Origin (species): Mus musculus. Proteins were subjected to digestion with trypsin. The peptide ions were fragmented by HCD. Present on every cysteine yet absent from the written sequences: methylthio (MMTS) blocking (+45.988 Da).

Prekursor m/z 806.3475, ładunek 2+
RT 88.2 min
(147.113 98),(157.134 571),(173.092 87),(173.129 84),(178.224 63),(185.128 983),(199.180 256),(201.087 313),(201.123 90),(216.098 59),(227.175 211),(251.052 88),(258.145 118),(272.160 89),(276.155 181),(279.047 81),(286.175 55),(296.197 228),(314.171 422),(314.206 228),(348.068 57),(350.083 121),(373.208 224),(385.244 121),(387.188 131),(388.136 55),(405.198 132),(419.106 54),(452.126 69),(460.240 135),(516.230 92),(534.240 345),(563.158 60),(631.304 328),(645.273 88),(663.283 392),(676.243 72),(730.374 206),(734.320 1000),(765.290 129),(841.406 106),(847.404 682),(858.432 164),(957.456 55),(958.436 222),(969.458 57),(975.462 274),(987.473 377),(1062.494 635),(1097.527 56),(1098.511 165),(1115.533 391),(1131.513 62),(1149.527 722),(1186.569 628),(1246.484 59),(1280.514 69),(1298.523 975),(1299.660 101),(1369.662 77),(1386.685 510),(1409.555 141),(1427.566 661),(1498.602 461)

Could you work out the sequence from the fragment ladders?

Precursor neutral mass is 1610.680 Da (m/z 806.3475, charge state 2+).

y-ion ladder, read starting at the C-terminus, from H2O plus a proton (19.018):
y1 147.113: +128.095 = K
y2 276.155: +129.042 = E
y3 405.198: +129.043 = E
y4 534.240: +129.042 = E
y5 663.283: +129.043 = E
y6 734.320: +71.037 = A
y7 847.404: +113.084 = L/I
y8 975.462: +128.058 = Q
y9 1062.494: +87.032 = S
y10 1149.527: +87.033 = S
y11 1298.523: +148.996 = C(+45.99)
y12 1427.566: +129.043 = E
y13 1498.602: +71.036 = A
Remaining mass between the last y ion and MH+: 113.09 = L/I

b ions read from the N-terminal end; the starting point is a proton (1.007):
b2 185.128: +184.121 = a gap that may be A + L/I (this step gives no order)
b3 314.171: +129.043 = E
b(n) 765.290: +451.119 = a gap, not read here

Answer: the peptide is IAECSSQLAEEEEK, with calculated mass 1610.680 Da. The masses do not tell L from I, so that choice is not read from the ladders.

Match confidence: confident
What each peak is:
y1: 147.113
y2: 276.155
y3: 405.198
y4: 534.240
y5: 663.283
y6: 734.320
y7: 847.404
y8: 975.462
y9: 1062.494
y10: 1149.527
y11: 1298.523
y12: 1427.566
y13: 1498.602
b2: 185.128
b3: 314.171
b7: 765.290
y2-H2O: 258.145
y3-H2O: 387.188
y4-H2O: 516.230
y5-H2O: 645.273
y8-H2O: 957.456
y8-NH3: 958.436
y10-H2O: 1131.513
y11-H2O: 1280.514
y12-H2O: 1409.555
a2: 157.134
a3: 286.175
AE-CO internal: 173.092
AE internal: 201.087
SQ internal: 216.098
EC-CO internal: 251.052
EC internal: 279.047
AEC internal: 350.083
EEE internal: 388.136
CSSQ internal: 452.126
Probable second peptide in the scan: ILSLAQEQVGNSPEK (2+, m/z 806.93): b2 227.175, b3 314.206, y3 373.208, y4 460.240, y6 631.304, y7 730.374, y8 858.432, y9 987.473, y10 1115.533, y11 1186.569, y12 1299.660, y13 1386.685